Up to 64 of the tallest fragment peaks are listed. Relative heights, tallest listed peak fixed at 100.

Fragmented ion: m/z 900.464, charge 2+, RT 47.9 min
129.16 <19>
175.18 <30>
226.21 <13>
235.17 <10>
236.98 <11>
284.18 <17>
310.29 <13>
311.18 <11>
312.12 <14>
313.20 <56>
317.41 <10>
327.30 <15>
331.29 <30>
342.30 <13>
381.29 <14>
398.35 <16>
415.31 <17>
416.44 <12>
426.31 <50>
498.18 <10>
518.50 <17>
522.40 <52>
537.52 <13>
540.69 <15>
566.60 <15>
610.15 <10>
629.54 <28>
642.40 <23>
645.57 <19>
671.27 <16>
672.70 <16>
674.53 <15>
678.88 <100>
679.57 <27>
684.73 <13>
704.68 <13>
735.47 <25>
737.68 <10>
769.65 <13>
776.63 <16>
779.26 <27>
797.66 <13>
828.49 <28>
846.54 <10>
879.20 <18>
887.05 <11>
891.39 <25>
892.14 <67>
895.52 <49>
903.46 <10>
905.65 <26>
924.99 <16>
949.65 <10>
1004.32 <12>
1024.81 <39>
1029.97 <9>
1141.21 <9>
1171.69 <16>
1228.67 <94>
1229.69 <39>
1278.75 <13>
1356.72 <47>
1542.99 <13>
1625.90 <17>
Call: SGVSIKGFEGGQMPLHR
Confidence: very high
PTMs: none
Chemical formula: C78H126N24O23S
Theoretical neutral mass: 1798.9148 Da
Intensity explained: 57%
Protein match: Large ribosomal subunit protein uL15 (rplO, A9W4S1)
Residues: 42-58
Taxon: Methylorubrum extorquens
Neutral mass: 1798.913 Da
Fragment assignments: y1 175.18 | b3-H2O 226.21 | y2 312.12 | b4-H2O 313.20 | b4 331.29 | b5-H2O 426.31 | y4 522.40 | b7 629.54 | y12++ 678.88 | y13++ 735.47 | b8 776.63 | y14++ 779.26 | y15++ 828.49 | p-H2O++ 891.39 | y8 895.52 | b9 905.65 | y9 1024.81 | y10 1171.69 | y11 1228.67 | y11 isotope 1229.69 | b13 1278.75 | y12 1356.72 | b16 1625.90

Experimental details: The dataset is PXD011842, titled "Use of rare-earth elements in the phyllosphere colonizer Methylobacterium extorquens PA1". The analysed material came from Methylorubrum extorquens PA1. Sample details: strain: PA1; material: bacterial cells. Protein cleavage by trypsin. MS2 spectra: HCD, acquired on Orbitrap Fusion. Fragments were measured at unit resolution, so match them within 0.5 m/z.